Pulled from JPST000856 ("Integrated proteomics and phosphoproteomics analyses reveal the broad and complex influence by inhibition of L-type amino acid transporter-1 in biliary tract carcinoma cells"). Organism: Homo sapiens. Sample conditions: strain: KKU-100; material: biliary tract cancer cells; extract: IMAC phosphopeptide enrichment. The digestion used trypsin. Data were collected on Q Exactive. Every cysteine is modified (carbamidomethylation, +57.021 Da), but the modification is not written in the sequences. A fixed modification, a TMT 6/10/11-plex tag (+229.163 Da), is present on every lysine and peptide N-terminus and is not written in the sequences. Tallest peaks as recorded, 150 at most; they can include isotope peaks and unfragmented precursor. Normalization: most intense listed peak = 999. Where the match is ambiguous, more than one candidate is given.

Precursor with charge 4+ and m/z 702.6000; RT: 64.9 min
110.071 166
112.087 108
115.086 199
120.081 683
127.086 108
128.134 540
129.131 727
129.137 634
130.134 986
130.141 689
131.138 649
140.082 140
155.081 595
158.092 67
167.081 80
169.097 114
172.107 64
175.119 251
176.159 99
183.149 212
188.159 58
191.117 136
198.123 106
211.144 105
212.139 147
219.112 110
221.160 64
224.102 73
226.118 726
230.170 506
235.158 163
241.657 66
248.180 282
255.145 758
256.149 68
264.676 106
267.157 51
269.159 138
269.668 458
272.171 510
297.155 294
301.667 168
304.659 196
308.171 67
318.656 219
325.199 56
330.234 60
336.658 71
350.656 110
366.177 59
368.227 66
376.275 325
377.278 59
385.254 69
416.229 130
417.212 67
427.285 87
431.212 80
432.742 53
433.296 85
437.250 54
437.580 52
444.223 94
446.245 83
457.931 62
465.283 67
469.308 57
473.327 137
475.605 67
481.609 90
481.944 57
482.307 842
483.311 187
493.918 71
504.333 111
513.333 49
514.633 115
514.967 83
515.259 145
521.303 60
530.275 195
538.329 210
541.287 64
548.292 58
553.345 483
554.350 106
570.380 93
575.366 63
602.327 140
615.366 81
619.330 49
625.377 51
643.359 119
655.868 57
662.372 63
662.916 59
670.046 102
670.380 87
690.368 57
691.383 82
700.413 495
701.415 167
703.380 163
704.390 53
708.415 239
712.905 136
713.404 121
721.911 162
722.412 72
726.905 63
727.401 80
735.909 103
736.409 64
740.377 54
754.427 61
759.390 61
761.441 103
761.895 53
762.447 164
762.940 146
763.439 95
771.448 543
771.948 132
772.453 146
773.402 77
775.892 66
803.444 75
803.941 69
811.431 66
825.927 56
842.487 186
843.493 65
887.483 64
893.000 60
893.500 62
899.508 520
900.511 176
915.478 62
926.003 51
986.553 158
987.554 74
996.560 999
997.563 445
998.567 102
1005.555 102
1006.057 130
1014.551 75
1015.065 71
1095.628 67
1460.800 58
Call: M[+15.9949]RS[+79.9663]PQPARPGS[+79.9663]AAVPGAAFAPIPR [confident, 99%]
PTMs: oxidation on M1, phosphorylation on S3 and phosphorylation on S11
Formula: C114[13C]4H194N35[15N]O37P2S
Calculated mass: 2806.3706 Da
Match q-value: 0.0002
Protein match: Isoform 2 of Synaptopodin (SYNPO, Q8N3V7-2)
Taxon: Homo sapiens
Precursor neutral mass: 2806.371 Da
Annotated peaks: imm. R-NH3 (112.087) | imm. F (120.081) | int PG-CO (127.086) | reporter (128.134) | reporter (129.131) | reporter (129.137) | reporter (130.134) | reporter (130.141) | reporter (131.138) | int PG (155.081) | y(1)-NH3 (158.092) | int PA (169.097) | y(1) (175.119) | int PI-CO (183.149) | int AF-CO (191.117) | int PQ-CO (198.123) | int PI (211.144) | int AF (219.112) | int PQ (226.118) | whole tag (230.170) | y(4)(2+) (241.657) | y(2)-NH3 (255.145) | y(2)-NH3+i (256.149) | b(2)(2+) (267.157) | y(2) (272.171) | int QPA (297.155) | b(3)-H3PO4(2+) (301.667) | int PAR (325.199) | b(3)(2+) (350.656) | y(3)-NH3 (368.227) | y(3) (385.254) | int PGAAF (444.223) | y(4)-NH3 (465.283) | b(2)-CH4SO (469.308) | y(4) (482.307) | y(4)+i (483.311) | int PGAAFA (515.259) | y(5) (553.345) | y(5)+i (554.350) | b(3)-H3PO4 (602.327) | y(6) (700.413) | y(6)+i (701.415) | y(7)-NH3 (754.427) | y(7) (771.448) | y(7)+i (772.453) | y(8) (842.487) | y(8)+i (843.493) | y(19)-H3PO4(2+) (893.000) | y(19)-H3PO4(2+)+i (893.500) | y(9) (899.508) | y(9)+i (900.511) | y(10) (996.560) | y(10)+i (997.563) | y(10)+2i (998.567) | y(21)-H3PO4(2+) (1005.555) | y(21)-H3PO4(2+)+i (1006.057) | y(11) (1095.628) | y(16)-H3PO4 (1460.800)